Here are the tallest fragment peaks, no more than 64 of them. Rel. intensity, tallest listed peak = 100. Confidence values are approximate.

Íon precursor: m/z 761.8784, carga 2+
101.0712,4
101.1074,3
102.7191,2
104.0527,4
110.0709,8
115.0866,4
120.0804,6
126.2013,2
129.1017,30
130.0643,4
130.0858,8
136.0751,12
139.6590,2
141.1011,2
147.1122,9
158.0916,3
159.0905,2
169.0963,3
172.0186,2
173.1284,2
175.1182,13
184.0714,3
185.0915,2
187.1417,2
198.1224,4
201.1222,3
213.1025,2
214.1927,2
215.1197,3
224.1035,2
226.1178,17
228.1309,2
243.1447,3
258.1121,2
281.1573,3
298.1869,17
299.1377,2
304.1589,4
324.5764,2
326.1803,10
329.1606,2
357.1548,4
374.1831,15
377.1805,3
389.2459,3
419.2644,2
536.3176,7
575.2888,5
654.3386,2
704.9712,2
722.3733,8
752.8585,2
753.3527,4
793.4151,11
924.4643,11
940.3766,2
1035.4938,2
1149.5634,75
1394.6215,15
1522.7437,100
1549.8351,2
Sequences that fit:
  KGGMPQMAGEFTLR | secure, 99%
Molecular formula: C65H107N19O19S2
Precursor error: -0.6 ppm
Cleavages seen: 9 of 13
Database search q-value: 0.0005
Order taken from the database: P5-Q6, G9-E10, T12-L13
Ions assigned: 175.1182 [y1]; 389.2459 [y3]; 536.3176 [y4]; 722.3733 [y6]; 793.4151 [y7]; 924.4643 [y8]; 1149.5634 [y10]; 575.2888 [y10++]; 1394.6215 [y13]; 243.1447 [b3]; 374.1831 [b4]; 158.0916 [y1-NH3]; 1035.4938 [y9-NH3]; 169.0963 [b2-NH3]; 226.1178 [b3-NH3]; 357.1548 [b4-NH3]; 101.1074 [a1]; 752.8585 [precursor-H2O++]; 753.3527 [precursor-NH3++]; 1522.7437 [precursor]; 101.0712 [immonium Q]; 104.0527 [immonium M]; 120.0804 [immonium F]

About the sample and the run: The digesting enzyme was trypsin. MS instrument: Q Exactive. The software merged each recognised isotope cluster into one peak at charge 1.